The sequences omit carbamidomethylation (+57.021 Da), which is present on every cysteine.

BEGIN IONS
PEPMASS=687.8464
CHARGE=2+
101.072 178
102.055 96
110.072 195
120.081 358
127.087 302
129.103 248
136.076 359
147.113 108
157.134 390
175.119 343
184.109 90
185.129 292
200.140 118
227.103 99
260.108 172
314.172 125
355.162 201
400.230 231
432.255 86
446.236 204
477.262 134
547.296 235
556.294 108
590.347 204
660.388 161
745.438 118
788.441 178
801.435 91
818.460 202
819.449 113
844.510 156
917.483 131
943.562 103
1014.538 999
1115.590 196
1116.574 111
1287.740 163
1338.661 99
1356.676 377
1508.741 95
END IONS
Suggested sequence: QMTPEQIFPGAR
Probability: 99%
PTMs: none | Elemental formula: C60H95N17O18S | Mass error: +1.5 ppm | Species: Enterobacter cloacae | Observed mass: 1373.678 Da
Peak annotations: 101.072 is a1, 102.055 is imm(E), 120.081 is imm(F), 175.119 is y1, 260.108 is b2, 355.162 is int(PEQ), 400.230 is y4, 547.296 is y5, 660.388 is y6, 788.441 is y7, 917.483 is y8, 1014.538 is y9, 1115.590 is y10

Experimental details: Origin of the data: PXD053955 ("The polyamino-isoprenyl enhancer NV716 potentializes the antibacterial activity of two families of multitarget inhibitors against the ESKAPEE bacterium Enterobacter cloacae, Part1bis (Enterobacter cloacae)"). The sample was taken from Enterobacter cloacae. The protein sample was treated with trypsin for digestion. Data acquired on Q Exactive Plus. The peak lists were processed by MaxQuant, which moves fragments of known charge to their 1+ m/z.